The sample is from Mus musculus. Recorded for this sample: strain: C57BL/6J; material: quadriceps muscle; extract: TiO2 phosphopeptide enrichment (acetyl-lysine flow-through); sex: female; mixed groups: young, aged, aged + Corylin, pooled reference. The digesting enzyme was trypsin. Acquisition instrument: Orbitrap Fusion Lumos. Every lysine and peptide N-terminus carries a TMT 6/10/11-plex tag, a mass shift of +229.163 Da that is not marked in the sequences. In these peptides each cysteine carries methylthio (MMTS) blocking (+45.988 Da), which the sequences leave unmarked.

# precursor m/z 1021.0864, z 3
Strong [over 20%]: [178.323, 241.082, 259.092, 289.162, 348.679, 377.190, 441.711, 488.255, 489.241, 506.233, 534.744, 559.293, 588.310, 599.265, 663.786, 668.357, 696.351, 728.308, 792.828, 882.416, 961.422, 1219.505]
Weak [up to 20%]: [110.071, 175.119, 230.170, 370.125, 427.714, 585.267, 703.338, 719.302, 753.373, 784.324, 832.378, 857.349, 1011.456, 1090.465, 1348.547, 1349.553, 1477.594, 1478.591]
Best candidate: EEAHGEQ[Deamidated]GEEEEEEEEEEDVAENR (confidence 0.99)
Formula: C118[13C]4H182N31[15N]O60; Mass error: +3.1 ppm; Bonds covered: 21 of 23; Source protein: Nischarin (Nisch, Q80TM9); Location: 631-654; Order not shown by the fragments: E1-E2, A21-E22
Identified fragments: 110.071 -> immonium H, 175.119 -> y1, 230.170 -> intact tag, 241.082 -> EQ[Deamidated]-18 internal, 259.092 -> EQ[Deamidated] internal, 289.162 -> y2, 348.679 -> b4(2+), 377.190 -> b5(2+), 441.711 -> b6(2+), 488.255 -> b2, 489.241 -> y4, 506.233 -> b7(2+), 534.744 -> b8(2+), 559.293 -> b3, 588.310 -> y5, 599.265 -> b9(2+), 663.786 -> b10(2+), 668.357 -> a4, 696.351 -> b4, 703.338 -> y6, 719.302 -> b11-18(2+), 728.308 -> b11(2+), 753.373 -> b5, 792.828 -> b12(2+), 832.378 -> y7, 857.349 -> b13(2+), 882.416 -> b6, 961.422 -> y8, 1011.456 -> b7, 1090.465 -> y9, 1219.505 -> y10, 1348.547 -> y11, 1349.553 -> y11 iso1, 1477.594 -> y12, 1478.591 -> y12 iso1